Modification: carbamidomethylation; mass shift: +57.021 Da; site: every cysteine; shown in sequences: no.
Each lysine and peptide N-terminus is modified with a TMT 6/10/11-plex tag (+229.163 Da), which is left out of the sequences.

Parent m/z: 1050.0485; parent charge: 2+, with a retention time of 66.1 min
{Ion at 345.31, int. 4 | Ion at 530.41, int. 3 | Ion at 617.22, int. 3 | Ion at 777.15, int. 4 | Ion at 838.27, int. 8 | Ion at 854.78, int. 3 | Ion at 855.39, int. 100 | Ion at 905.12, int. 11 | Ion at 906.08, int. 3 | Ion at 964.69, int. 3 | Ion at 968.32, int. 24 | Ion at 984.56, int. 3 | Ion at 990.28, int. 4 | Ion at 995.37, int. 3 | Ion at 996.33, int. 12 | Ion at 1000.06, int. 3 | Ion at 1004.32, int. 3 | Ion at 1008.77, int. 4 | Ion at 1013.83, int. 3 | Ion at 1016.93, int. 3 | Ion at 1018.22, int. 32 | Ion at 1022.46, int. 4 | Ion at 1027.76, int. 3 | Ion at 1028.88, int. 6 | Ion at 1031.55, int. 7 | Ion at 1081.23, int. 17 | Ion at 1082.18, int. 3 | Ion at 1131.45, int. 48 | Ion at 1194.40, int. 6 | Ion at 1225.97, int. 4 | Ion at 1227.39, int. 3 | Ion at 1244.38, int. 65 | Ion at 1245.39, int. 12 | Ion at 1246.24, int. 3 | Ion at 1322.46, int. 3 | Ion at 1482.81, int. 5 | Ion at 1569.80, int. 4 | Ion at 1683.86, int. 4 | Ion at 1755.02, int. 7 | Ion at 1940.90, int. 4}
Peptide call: DANSCQIIIPQNQVNR
Confidence: 99%
Modified residues: only the fixed ones
Chemical formula: C84[13C]4H148N27[15N]O29S
Calculated mass: 2098.0792 Da
Mass error: +1.5 ppm
Explained intensity: 80%
Backbone bonds with an ion: 7 of 15
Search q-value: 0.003
Measured neutral mass: 2098.082 Da
Termini: one end was not made by the enzyme
Order taken from the database: D1-N3, P10-R16
Peak annotations: {"b4": 617.22, "b5": 777.15, "y7-NH3": 838.27, "y7": 855.39, "b6": 905.12, "b6 isotope": 906.08, "y8": 968.32, "a7": 990.28, "b7": 1018.22, "y9": 1081.23, "y9 isotope": 1082.18, "b8": 1131.45, "y10": 1194.40, "b9-NH3": 1227.39, "b9": 1244.38, "b9 isotope": 1245.39, "y11": 1322.46, "y12": 1482.81, "y13": 1569.80}

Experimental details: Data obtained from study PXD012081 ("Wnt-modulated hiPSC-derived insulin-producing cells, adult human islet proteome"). The sample is from Homo sapiens. Experimental condition: run type: fraction series; material: hiPSC-derived pancreatic endocrine cells and adult pancreatic islets (mixed in TMT pool); extract: basic pH reversed-phase peptide fraction. Protein cleavage by trypsin. The instrument was Orbitrap Fusion, and the fragmentation method was CID. Fragment masses are of low resolution, good to about 0.5 m/z.